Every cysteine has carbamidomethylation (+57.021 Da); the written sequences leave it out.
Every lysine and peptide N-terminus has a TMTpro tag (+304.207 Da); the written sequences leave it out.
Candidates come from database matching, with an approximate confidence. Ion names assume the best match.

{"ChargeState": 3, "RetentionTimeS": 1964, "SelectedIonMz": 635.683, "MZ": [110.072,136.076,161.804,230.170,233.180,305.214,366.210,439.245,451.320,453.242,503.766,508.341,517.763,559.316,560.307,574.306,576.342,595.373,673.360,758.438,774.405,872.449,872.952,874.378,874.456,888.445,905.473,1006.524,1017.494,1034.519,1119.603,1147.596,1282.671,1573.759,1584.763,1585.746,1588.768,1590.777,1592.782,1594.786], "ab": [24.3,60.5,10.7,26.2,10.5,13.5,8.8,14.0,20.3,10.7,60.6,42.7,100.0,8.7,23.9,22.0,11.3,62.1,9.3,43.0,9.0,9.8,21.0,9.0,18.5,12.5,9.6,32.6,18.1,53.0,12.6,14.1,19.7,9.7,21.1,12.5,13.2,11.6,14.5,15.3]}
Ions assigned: imm(Y) (136.076), tag ion (305.214), y1 (451.320), b5++ (453.242), y2 (508.341), b6++ (517.763), b2-NH3 (559.316), b7++ (574.306), b2 (576.342), y3 (595.373), b3-NH3 (673.360), y4 (758.438), b4-NH3 (774.405), b5-NH3 (888.445), b5 (905.473), a6 (1006.524), b6-NH3 (1017.494), b6 (1034.519), a7 (1119.603), b7 (1147.596)
Best candidate: RDNTNEIYSGK
Est. probability: 0.99
PTMs: only the fixed ones
Calculated mass: 1904.0249 Da
Bond coverage: 7 of 10
From protein: Integrin beta-1 (ITGB1, P05556)
Protein positions: 541-551
Organism: Homo sapiens
Measured neutral mass: 1904.027 Da
Stretches of unproven order: R1-D2, N3-N5

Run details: The sample derives from Homo sapiens. The sample: strain: PC3; fraction: 8. The enzyme used for digestion was trypsin. Instrument used: Q Exactive. Fragmentation used: HCD.